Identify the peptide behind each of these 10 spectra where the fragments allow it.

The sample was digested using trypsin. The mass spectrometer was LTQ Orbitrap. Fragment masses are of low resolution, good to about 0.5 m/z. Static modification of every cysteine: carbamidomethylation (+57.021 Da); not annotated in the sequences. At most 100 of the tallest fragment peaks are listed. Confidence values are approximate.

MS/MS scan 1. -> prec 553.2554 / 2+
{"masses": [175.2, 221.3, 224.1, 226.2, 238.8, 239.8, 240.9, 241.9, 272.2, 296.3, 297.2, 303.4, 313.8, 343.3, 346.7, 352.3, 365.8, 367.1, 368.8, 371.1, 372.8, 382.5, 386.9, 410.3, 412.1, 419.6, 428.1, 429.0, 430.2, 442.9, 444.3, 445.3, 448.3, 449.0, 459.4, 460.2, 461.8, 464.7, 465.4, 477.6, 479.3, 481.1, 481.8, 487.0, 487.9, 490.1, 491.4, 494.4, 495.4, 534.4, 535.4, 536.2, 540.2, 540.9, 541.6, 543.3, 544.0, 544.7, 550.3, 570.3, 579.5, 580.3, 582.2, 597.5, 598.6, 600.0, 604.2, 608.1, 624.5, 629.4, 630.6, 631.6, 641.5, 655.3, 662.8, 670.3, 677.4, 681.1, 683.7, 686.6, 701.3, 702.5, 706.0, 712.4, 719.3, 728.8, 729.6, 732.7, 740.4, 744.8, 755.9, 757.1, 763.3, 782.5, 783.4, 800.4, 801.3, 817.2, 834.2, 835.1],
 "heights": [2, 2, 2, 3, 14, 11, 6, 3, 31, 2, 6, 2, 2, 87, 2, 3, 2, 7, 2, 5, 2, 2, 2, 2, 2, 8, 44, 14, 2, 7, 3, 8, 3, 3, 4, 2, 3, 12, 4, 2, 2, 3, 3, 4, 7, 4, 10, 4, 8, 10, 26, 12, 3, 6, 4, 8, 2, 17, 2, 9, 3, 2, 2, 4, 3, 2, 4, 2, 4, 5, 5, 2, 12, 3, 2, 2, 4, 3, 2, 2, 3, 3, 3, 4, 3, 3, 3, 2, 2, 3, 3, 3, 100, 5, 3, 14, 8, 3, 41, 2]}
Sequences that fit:
  (-17.03)-QS(+79.97)SVANLAPR | 55%
  (-17.03)-QSS(+79.97)VANLAPR | 40%
Neutral mass: 1104.496 Da
Fragment assignments, taking the likeliest candidate: 175.2 = y(1), 272.2 = y(2), 343.3 = y(3), 570.3 = y(5), 641.5 = y(6), 740.4 = y(7), 763.3 = b(7), 834.2 = b(8), 367.1 = b(4)-98, 835.1 = b(8) iso1

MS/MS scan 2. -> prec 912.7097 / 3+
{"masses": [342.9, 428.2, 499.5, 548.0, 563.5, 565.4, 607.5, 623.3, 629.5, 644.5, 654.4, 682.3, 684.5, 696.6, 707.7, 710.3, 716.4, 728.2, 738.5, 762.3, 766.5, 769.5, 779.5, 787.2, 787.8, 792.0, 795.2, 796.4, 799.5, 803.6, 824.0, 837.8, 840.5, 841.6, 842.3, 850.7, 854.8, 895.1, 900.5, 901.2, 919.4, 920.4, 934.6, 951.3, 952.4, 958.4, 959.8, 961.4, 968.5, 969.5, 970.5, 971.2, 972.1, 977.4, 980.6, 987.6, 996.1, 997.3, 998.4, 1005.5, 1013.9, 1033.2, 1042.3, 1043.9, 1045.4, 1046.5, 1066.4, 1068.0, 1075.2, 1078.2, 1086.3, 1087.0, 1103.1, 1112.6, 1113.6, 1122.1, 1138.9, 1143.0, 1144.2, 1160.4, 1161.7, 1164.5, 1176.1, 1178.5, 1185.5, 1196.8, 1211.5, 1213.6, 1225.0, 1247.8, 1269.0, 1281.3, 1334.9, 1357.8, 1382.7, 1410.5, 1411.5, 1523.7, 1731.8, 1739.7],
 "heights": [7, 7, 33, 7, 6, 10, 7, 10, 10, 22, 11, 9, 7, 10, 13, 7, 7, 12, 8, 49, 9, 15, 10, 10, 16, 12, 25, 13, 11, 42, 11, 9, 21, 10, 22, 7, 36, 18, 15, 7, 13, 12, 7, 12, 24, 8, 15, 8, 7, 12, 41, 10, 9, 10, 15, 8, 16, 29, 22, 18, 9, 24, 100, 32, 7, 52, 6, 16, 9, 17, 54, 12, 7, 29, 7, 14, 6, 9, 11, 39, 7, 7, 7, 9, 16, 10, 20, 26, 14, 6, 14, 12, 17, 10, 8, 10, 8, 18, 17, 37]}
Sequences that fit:
  EADGPALEDDS(+79.97)TEITDPTAYFENR | 85%
  EADGPALEDDST(+79.97)EITDPTAYFENR | 15%
Share of listed intensity explained: 32%
Neutral mass: 2735.107 Da
Fragment assignments, taking the likeliest candidate: 565.4 = y(4), 799.5 = y(6), 900.5 = y(7), 499.5 = y(8)^2, 1112.6 = y(9), 1213.6 = y(10), 607.5 = y(10)^2, 977.4 = y(16)^2, 1042.3 = y(17)^2, 654.4 = b(7), 1410.5 = b(13), 1523.7 = b(14), 762.3 = b(14)^2, 1739.7 = b(16), 969.5 = b(18)^2, 1086.3 = b(20)^2, 1160.4 = b(21)^2, 968.5 = y(16)-18^2, 996.1 = b(19)-18^2, 1113.6 = y(9) iso1, 1411.5 = b(13) iso1

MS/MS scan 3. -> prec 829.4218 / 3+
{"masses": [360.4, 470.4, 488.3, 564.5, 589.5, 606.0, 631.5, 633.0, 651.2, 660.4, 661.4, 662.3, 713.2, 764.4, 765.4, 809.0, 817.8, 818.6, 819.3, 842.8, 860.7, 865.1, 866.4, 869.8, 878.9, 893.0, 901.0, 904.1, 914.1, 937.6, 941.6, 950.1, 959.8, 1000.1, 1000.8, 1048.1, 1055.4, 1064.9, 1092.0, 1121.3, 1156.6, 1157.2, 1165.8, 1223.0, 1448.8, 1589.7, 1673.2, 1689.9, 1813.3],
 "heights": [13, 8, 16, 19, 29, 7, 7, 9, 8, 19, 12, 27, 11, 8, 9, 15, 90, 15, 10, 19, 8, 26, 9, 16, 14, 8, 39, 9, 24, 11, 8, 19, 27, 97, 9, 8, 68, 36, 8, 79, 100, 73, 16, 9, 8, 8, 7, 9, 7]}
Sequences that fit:
  AVSGPGLS(+79.97)PLPSGVEVVEAATELAR | 45%
  AVS(+79.97)GPGLSPLPSGVEVVEAATELAR | 40%
Neutral mass: 2485.244 Da
Fragment assignments, taking the likeliest candidate: 488.3 = y(4), 589.5 = y(5), 660.4 = y(6), 878.9 = b(18)^2, 914.1 = b(19)^2, 1000.1 = b(21)^2, 1064.9 = b(22)^2, 1121.3 = b(23)^2, 1156.6 = b(24)^2, 470.4 = y(4)-18, 904.1 = y(18)-98^2, 564.5 = b(7)-18, 765.4 = b(17)-98^2, 865.1 = b(19)-98^2, 1055.4 = b(22)-18^2, 860.7 = y(8) or y(17)-18^2, 869.8 = y(17)^2 or b(18)-18^2, 959.8 = y(9) or b(10)

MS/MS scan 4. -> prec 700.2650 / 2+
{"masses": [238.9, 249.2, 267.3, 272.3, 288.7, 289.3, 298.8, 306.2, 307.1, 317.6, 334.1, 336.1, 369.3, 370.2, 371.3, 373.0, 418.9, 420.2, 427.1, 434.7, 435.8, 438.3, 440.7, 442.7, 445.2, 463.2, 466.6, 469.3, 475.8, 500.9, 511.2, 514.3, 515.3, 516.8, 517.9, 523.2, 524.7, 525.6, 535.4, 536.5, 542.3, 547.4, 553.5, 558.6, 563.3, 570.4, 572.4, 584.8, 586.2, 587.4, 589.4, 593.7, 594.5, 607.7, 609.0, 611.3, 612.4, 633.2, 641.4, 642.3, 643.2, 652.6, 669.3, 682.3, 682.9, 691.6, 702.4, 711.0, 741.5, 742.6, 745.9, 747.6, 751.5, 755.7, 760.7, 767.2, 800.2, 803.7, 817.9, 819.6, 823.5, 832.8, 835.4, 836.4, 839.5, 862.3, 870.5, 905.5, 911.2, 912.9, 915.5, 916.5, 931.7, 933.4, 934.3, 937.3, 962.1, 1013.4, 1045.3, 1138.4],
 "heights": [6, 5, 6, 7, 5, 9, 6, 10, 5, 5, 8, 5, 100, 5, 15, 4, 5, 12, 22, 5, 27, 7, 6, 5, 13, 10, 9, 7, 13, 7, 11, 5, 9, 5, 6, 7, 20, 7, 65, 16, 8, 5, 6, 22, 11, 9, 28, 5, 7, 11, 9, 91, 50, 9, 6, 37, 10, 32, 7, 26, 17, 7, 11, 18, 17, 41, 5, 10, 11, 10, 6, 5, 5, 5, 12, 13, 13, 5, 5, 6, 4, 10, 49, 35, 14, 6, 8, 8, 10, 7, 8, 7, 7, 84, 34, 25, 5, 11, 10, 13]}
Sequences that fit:
  WFEHS(+79.97)PS(+79.97)PPR | 99%
Share of listed intensity explained: 36%
Neutral mass: 1398.515 Da
Fragment assignments: 272.3 = y(2), 369.3 = y(3), 633.2 = y(5), 800.2 = y(6), 937.3 = y(7), 469.3 = y(7)^2, 334.1 = b(2), 463.2 = b(3), 767.2 = b(5), 438.3 = y(4)-98, 535.4 = y(5)-98, 702.4 = y(6)-98, 420.2 = y(7)-98^2, 445.2 = b(3)-18, 669.3 = b(5)-98, 933.4 = b(7)-98, 1013.4 = b(7)-18, 306.2 = a(2), 691.6 = prec-18^2, 370.2 = y(3) iso1, 536.5 = y(5)-98 iso1, 934.3 = b(7)-98 iso1

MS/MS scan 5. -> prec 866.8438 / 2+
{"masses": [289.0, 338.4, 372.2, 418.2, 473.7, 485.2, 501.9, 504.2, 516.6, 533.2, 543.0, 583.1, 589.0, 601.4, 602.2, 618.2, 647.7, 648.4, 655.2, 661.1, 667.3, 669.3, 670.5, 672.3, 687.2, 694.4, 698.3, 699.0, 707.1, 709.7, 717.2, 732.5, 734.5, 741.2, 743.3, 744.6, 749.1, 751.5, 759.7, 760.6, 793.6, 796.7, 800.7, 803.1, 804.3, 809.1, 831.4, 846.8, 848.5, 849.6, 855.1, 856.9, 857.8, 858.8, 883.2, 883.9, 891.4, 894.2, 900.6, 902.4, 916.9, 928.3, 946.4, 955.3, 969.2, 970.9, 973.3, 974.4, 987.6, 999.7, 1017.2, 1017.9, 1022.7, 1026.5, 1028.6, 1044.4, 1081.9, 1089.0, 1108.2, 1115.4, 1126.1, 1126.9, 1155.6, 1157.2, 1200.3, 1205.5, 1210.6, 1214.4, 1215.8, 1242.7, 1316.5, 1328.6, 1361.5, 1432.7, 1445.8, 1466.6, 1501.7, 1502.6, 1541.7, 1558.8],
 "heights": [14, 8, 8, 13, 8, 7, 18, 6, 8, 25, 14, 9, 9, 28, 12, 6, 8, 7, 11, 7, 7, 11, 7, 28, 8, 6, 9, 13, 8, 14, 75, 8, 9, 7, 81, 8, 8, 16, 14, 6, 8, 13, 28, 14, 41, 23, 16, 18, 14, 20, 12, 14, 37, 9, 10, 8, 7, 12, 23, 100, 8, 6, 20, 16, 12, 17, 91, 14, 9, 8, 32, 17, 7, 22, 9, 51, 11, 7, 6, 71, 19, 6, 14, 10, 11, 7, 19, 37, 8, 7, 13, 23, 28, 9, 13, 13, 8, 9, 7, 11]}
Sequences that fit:
  ANDAFVAAASS(+79.97)DDEGGR | 65%
  ANDAFVAAAS(+79.97)SDDEGGR | 30%
Neutral mass: 1731.673 Da
Fragment assignments, taking the likeliest candidate: 289.0 = y(3), 418.2 = y(4), 533.2 = y(5), 648.4 = y(6), 902.4 = y(8), 973.3 = y(9), 1044.4 = y(10), 1115.4 = y(11), 1214.4 = y(12), 1361.5 = y(13), 1432.7 = y(14), 372.2 = b(4), 618.2 = b(6), 831.4 = b(9), 1200.3 = b(12), 717.2 = y(7)-98, 804.3 = y(8)-98, 955.3 = y(9)-18, 946.4 = y(10)-98, 473.7 = y(10)-98^2, 672.3 = b(7)-17, 743.3 = b(8)-17, 857.8 = prec-18^2, 974.4 = y(9) iso1

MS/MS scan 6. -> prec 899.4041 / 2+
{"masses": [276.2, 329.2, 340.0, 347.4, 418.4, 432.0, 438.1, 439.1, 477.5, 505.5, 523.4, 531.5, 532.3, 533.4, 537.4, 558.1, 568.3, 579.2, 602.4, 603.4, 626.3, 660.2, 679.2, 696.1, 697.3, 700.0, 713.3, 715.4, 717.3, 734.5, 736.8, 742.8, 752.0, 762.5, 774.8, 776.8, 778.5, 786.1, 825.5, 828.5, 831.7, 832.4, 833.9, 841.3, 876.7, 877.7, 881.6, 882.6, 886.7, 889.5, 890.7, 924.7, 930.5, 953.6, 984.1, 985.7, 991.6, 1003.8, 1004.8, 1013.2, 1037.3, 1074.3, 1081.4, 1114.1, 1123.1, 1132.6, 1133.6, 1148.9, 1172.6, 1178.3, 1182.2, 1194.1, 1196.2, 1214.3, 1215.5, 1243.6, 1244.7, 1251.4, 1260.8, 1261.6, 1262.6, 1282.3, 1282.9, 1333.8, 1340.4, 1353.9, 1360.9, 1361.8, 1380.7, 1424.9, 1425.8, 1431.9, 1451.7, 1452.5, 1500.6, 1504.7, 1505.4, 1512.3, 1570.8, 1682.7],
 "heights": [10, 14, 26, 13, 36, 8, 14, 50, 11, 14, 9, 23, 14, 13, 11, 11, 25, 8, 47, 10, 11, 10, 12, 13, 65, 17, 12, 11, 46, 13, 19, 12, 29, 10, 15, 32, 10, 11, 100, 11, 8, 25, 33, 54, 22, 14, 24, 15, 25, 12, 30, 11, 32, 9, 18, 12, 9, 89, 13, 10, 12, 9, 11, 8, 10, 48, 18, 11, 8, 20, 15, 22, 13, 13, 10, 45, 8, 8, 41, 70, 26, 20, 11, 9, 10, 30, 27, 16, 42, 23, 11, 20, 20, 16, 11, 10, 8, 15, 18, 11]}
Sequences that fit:
  S(+79.97)GAAAVEEGAGTDALAATR | 99%
Share of listed intensity explained: 47%
Neutral mass: 1796.794 Da
Fragment assignments: 276.2 = y(2), 347.4 = y(3), 418.4 = y(4), 531.5 = y(5), 602.4 = y(6), 717.3 = y(7), 1003.8 = y(11), 1132.6 = y(12), 1261.6 = y(13), 1360.9 = y(14), 1431.9 = y(15), 752.0 = y(16)^2, 438.1 = b(5), 537.4 = b(6), 1081.4 = b(12), 1380.7 = b(15), 1451.7 = b(16), 329.2 = y(3)-18, 439.1 = b(6)-98, 568.3 = b(7)-98, 697.3 = b(8)-98, 825.5 = b(10)-98, 1353.9 = b(16)-98, 1504.7 = b(17)-18, 890.7 = prec-18^2, 603.4 = y(6) iso1, 1004.8 = y(11) iso1, 1133.6 = y(12) iso1, 1262.6 = y(13) iso1, 1361.8 = y(14) iso1

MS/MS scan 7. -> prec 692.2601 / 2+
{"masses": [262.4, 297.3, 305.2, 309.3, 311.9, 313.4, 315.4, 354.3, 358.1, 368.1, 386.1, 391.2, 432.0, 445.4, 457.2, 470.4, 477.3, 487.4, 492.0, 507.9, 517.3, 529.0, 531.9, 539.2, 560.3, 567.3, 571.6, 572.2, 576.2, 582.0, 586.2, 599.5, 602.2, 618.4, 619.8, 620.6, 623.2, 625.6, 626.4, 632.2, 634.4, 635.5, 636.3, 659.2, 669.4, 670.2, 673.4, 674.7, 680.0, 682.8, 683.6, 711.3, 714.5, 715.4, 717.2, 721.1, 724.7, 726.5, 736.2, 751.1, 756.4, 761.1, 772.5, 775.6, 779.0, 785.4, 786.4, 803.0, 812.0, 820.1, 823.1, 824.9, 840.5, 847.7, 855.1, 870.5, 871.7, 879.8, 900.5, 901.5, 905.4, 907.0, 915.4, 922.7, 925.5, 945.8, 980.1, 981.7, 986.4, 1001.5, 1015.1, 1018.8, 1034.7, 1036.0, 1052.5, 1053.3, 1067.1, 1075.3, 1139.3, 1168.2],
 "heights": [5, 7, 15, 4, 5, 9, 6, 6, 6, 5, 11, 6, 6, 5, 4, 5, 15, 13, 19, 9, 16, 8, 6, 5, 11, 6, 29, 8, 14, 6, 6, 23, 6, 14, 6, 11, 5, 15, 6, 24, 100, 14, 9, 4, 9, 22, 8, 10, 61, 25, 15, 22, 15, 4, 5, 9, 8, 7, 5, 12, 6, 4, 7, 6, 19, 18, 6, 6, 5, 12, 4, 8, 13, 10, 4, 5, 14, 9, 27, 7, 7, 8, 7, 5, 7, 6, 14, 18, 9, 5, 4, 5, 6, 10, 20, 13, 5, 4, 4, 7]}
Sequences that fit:
  SGAS(+79.97)TDADM(+15.99)FASK | 55%
  S(+79.97)GASTDADM(+15.99)FASK | 35%
  SGAST(+79.97)DADM(+15.99)FASK | 5%
Neutral mass: 1382.506 Da
Fragment assignments, taking the likeliest candidate: 305.2 = y(3), 599.5 = y(5), 714.5 = y(6), 900.5 = y(8), 1001.5 = y(9), 620.6 = y(11)^2, 670.2 = b(7), 386.1 = b(5)-98, 1052.5 = b(11)-98, 785.4 = b(8) or y(7), 715.4 = y(6) iso1, 901.5 = y(8) iso1

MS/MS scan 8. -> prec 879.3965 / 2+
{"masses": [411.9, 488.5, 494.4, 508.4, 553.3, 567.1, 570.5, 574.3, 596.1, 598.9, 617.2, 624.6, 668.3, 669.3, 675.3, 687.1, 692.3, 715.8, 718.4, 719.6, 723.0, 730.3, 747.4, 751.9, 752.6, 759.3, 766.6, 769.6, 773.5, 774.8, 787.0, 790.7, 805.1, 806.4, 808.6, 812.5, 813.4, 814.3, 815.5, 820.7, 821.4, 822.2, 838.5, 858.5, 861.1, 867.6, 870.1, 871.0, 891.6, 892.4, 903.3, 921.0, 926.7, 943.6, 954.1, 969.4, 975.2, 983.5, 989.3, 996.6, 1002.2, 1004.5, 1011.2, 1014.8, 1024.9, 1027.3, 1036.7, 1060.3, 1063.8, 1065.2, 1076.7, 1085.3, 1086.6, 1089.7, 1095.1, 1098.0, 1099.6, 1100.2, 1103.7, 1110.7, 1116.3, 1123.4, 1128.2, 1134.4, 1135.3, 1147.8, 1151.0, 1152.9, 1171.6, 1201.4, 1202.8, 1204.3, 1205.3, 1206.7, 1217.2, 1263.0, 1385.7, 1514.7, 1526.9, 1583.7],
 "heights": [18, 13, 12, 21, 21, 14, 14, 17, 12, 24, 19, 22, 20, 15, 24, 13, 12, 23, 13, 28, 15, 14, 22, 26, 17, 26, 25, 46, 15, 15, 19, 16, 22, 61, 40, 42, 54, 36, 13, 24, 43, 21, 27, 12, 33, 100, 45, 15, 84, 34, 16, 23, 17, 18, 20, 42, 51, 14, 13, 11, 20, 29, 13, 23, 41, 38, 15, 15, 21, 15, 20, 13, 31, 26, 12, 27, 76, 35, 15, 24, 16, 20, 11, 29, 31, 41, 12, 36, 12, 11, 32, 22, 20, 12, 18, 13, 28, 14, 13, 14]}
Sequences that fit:
  TS(+79.97)LNGAAGDPGLGTSFGR | 55%
  T(+79.97)SLNGAAGDPGLGTSFGR | 40%
Neutral mass: 1756.778 Da
Fragment assignments, taking the likeliest candidate: 891.6 = y(9), 553.3 = b(5), 1583.7 = b(17), 1036.7 = b(12)-98, 1134.4 = b(12) or y(12), 870.1 = prec-18^2

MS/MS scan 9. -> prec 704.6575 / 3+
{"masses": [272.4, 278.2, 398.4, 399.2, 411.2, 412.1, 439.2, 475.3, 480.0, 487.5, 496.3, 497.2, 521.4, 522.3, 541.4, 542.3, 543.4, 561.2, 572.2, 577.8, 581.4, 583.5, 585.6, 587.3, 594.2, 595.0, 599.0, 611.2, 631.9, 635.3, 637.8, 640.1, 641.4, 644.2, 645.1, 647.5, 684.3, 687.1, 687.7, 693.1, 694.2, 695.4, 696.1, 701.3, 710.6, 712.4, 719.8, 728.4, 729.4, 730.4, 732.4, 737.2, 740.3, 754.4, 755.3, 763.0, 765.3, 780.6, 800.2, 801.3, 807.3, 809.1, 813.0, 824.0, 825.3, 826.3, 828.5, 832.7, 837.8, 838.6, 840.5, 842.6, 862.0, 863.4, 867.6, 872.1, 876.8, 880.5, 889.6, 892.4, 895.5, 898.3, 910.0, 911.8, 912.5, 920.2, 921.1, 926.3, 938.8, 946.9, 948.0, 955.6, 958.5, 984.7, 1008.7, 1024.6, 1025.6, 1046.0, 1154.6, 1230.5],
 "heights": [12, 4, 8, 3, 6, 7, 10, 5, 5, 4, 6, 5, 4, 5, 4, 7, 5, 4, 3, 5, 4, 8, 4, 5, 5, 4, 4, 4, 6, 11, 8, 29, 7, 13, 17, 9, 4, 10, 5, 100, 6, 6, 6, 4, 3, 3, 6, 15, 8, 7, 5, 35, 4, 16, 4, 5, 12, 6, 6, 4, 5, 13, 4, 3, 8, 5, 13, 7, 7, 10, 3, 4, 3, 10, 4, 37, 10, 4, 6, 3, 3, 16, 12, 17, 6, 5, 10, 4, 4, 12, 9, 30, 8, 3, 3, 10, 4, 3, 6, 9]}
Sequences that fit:
  TTASSKPGEVIDTANGSGS(+79.97)PR | 99%
Share of listed intensity explained: 35%
Neutral mass: 2110.951 Da
Fragment assignments: 272.4 = y(2), 439.2 = y(3), 496.3 = y(4), 640.1 = y(6), 754.4 = y(7), 825.3 = y(8), 926.3 = y(9), 1154.6 = y(11), 876.8 = y(17)^2, 955.6 = y(19)^2, 958.5 = b(10), 644.2 = b(13)^2, 737.2 = b(15)^2, 765.3 = b(16)^2, 809.1 = b(17)^2, 921.1 = b(19)^2, 398.4 = y(4)-98, 542.3 = y(6)-98, 635.3 = b(13)-18^2, 872.1 = b(19)-98^2, 828.5 = y(9)-98 or b(18)-18^2, 755.3 = y(7) iso1, 826.3 = y(8) iso1

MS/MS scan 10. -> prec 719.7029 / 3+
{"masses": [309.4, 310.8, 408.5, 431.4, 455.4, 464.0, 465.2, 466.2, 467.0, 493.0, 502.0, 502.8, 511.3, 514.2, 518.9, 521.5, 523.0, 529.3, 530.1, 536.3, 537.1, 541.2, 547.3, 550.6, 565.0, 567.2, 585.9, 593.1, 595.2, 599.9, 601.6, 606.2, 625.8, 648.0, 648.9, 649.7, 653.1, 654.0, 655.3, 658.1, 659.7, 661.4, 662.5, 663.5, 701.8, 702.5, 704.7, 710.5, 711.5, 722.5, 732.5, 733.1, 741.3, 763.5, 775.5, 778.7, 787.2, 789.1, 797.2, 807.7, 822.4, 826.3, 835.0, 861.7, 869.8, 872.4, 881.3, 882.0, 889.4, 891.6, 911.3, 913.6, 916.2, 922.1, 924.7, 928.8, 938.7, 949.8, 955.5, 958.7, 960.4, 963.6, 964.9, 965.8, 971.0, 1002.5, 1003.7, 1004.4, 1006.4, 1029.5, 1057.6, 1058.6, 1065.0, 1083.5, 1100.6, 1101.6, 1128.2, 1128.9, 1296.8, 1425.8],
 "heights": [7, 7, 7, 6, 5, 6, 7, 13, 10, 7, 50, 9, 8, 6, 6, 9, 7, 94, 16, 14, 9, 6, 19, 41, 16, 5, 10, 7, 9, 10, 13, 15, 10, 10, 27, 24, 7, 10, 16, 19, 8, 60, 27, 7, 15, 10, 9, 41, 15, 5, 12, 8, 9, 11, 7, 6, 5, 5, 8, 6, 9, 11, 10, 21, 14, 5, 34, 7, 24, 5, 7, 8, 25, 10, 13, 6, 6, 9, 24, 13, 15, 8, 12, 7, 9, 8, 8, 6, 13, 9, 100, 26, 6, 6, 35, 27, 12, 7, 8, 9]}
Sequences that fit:
  TKS(+79.97)PAKPAPAAPANLDTEVAK | 75%
  T(+79.97)KSPAKPAPAAPANLDTEVAK | 25%
Neutral mass: 2156.087 Da
Fragment assignments, taking the likeliest candidate: 547.3 = y(5), 775.5 = y(7), 889.4 = y(8), 960.4 = y(9), 1057.6 = y(10), 529.3 = y(10)^2, 565.0 = y(11)^2, 1296.8 = y(13), 648.9 = y(13)^2, 733.1 = y(15)^2, 881.3 = y(18)^2, 964.9 = y(19)^2, 958.7 = b(9), 1029.5 = b(10), 1100.6 = b(11), 1006.4 = b(20)^2, 763.5 = b(8)-98, 502.0 = b(11)-98^2, 585.9 = b(13)-98^2, 807.7 = b(17)-98^2, 466.2 = b(10)-98^2 or a(4), 550.6 = b(12)-98^2 or b(11)^2, 1058.6 = y(10) iso1, 1101.6 = b(11) iso1